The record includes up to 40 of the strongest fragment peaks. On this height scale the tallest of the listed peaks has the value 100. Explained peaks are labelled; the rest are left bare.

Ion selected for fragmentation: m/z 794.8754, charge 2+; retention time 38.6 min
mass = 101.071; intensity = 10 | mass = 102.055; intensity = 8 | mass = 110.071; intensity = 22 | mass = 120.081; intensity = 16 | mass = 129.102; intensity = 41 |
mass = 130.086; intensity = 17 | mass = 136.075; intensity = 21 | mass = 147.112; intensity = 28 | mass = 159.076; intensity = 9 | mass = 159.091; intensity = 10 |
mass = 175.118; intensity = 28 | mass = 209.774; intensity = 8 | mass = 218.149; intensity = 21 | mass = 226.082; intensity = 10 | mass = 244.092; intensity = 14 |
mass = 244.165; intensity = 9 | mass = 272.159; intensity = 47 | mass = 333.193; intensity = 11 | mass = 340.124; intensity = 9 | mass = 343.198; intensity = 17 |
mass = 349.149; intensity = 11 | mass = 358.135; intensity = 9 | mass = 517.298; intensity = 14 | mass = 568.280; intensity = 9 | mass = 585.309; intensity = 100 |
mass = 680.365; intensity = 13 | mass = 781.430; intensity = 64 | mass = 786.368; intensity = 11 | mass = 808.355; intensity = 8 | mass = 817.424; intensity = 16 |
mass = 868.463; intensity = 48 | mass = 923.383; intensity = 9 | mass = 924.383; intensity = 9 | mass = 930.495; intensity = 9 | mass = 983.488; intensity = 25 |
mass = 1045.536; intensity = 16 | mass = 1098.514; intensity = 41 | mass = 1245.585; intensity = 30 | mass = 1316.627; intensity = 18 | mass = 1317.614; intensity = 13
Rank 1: none found
Observed mass: 1587.736 Da

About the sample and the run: Digestion protease: trypsin. Data acquired on Q Exactive HF.